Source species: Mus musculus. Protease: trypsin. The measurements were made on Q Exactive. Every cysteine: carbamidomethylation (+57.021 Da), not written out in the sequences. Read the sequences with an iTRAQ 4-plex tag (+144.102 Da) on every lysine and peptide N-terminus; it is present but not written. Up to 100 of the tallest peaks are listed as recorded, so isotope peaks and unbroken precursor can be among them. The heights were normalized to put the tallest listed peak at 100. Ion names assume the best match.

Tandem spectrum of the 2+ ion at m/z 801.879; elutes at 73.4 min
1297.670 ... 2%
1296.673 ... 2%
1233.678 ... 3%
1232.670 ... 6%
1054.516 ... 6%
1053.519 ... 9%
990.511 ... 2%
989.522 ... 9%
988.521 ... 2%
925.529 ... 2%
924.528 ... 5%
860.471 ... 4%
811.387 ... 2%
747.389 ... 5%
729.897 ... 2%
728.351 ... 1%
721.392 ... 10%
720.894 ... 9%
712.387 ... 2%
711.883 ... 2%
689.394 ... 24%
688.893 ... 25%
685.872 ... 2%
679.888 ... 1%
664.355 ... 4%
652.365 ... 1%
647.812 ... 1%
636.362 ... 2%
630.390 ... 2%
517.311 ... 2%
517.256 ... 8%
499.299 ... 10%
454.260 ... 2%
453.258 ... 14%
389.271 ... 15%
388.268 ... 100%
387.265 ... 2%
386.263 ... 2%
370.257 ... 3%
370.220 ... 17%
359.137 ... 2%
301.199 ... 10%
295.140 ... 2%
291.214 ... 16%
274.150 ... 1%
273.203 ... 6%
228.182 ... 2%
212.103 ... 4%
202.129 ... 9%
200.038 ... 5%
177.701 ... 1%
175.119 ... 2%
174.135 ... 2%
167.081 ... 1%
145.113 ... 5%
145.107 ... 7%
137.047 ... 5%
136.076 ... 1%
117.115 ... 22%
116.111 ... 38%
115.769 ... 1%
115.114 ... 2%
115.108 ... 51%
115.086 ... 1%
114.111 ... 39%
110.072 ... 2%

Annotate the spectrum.
tag reporter	114.111
tag reporter	115.108
tag reporter	115.114
tag reporter	116.111
tag reporter	117.115
cleaved tag	145.107
a1	174.135
b1	202.129
internal PN	212.103
a2	273.203
y1	291.214
b2	301.199
internal M[+15.9949]PN	359.137
b3-H3PO4	370.220
y2-H2O	370.257
y2	388.268
y2 isotope	389.271
y3-H2O	499.299
b4-H3PO4	517.256
y3	517.311
y4	630.390
b6-H3PO4	728.351
y7-CH4SO	924.528
y7-CH4SO isotope	925.529
y7	988.521

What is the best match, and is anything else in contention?
GVS[+79.9663]M[+15.9949]PNM[+15.9949]LEPK
Assignment confidence: 0.99
Next best: nothing close

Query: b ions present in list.
b1 and b2.

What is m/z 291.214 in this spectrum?
mz=291.214; ion=y1; description=the last residue (K), charge 1+